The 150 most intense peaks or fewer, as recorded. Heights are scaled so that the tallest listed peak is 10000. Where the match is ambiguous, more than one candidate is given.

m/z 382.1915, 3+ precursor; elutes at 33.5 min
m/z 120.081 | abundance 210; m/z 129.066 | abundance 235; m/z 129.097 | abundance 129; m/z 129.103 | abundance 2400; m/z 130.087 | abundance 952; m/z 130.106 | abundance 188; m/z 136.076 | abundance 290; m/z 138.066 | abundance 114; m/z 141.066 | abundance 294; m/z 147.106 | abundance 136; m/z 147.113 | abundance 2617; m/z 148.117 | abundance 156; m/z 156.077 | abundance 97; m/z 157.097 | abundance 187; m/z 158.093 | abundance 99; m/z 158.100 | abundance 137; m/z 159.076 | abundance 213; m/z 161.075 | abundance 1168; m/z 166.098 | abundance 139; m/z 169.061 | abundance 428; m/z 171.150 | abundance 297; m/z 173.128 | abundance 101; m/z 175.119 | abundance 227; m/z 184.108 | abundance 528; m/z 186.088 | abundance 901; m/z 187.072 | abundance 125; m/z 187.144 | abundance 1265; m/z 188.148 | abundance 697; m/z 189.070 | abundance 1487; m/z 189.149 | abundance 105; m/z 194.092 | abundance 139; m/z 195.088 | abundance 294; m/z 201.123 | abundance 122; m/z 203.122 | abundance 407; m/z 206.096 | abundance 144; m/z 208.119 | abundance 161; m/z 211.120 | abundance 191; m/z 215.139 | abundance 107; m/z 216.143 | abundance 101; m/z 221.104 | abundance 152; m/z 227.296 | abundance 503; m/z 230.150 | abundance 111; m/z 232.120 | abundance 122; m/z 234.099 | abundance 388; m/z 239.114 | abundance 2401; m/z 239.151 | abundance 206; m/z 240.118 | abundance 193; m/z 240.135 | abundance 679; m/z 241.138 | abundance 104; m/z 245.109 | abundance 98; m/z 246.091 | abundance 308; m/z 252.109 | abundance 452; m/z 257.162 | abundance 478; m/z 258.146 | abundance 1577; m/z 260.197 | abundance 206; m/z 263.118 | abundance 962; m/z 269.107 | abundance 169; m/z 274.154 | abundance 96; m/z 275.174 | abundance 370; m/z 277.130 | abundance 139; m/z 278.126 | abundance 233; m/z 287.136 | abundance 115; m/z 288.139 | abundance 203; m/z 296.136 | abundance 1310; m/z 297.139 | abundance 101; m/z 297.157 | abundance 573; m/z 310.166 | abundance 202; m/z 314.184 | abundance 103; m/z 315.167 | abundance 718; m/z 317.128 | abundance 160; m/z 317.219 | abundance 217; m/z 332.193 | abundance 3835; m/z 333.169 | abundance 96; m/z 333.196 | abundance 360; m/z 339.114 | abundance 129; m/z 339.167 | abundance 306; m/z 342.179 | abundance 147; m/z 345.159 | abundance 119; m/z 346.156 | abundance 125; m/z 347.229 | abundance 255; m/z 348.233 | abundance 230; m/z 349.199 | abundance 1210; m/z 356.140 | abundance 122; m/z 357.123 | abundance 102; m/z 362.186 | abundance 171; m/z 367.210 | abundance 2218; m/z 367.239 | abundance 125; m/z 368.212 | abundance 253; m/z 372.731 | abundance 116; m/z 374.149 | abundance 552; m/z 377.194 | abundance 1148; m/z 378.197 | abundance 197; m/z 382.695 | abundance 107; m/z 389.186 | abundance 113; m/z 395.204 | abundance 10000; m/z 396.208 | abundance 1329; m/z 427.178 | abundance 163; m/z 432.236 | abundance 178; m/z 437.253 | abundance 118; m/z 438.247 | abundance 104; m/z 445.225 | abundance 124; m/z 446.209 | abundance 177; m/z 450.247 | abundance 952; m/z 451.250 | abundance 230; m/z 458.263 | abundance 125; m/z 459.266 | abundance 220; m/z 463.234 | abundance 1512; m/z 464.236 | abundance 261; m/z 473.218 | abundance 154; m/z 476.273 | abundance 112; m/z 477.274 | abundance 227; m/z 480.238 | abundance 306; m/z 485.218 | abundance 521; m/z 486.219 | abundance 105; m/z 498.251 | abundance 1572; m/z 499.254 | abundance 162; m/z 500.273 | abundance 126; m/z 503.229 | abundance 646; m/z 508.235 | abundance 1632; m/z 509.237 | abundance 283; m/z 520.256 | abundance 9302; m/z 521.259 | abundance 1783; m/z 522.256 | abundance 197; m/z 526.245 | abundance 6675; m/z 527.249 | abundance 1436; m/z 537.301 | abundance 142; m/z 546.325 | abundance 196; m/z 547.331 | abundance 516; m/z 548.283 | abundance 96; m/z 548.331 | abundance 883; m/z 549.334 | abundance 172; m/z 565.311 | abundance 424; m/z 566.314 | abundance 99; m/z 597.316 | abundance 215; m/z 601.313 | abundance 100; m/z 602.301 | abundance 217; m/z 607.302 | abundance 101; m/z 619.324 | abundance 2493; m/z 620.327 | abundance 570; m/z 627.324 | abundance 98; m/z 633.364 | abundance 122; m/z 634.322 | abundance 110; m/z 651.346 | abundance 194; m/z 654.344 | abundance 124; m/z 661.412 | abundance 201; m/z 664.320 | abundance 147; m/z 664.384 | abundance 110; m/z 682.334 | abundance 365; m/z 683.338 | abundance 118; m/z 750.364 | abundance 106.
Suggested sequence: HTGVMVGMGQK, very strong, 99%
Modifications: none; Chemical formula: C47H81N15O14S2; Mass error: -0.2 ppm; Intensity explained: 76%; Bonds covered: 9 of 10; Order not fixed by the main ion series: H1-T2
Assignments: y1+ at 147.113; y2+ at 275.174; y3+ at 332.193; y4+ at 463.234; y4++ at 232.120; y5+ at 520.256; y6+ at 619.324; y6++ at 310.166; y7+ at 750.364; b2+ at 239.114; b3+ at 296.136; b4+ at 395.204; b5+ at 526.245; b7+ at 682.334; y1-H2O+ at 129.103; y1-NH3+ at 130.087; y2-H2O+ at 257.162; y2-NH3+ at 258.146; y3-H2O+ at 314.184; y3-NH3+ at 315.167; y4-H2O+ at 445.225; y4-NH3+ at 446.209; y5-NH3+ at 503.229; y6-NH3+ at 602.301; b2-H2O+ at 221.104; b3-H2O+ at 278.126; b4-H2O+ at 377.194; b5-H2O+ at 508.235; b6-H2O+ at 607.302; b7-H2O+ at 664.320; a2+ at 211.120; a4+ at 367.210; a5+ at 498.251; a7+ at 654.344; internal TG-H2O at 141.066; internal GV at 157.097; internal GQ-CO at 158.093; internal TG at 159.076; internal GM-CO at 161.075; internal GQ at 186.088; internal GM at 189.070; internal GMG at 246.091; internal GVM at 288.139; internal MGQ at 317.128; internal VGMG at 345.159; internal GMGQ at 374.149; internal TGVM at 389.186; y1-H2O+ isotope at 130.106; y1+ isotope at 148.117; b2+ isotope at 240.118; b3+ isotope at 297.139; y3+ isotope at 333.196; a4+ isotope at 368.212; b4-H2O+ isotope at 378.197; b4+ isotope at 396.208; y4+ isotope at 464.236; a5+ isotope at 499.254; b5-H2O+ isotope at 509.237; y5+ isotope at 521.259; b5+ isotope at 527.249; y6+ isotope at 620.327; b7+ isotope at 683.338

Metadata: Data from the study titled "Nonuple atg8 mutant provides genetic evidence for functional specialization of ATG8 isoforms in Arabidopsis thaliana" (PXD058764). The sample under study is from Arabidopsis thaliana. Recorded for this sample: strain: Col-0; material: seedlings, 7-day-old; extract: streptavidin pull-down of biotinylated proteins, on-bead trypsin digest. The peptides come from proteins digested with trypsin. How were the spectra acquired? On Orbitrap Exploris 480, using HCD.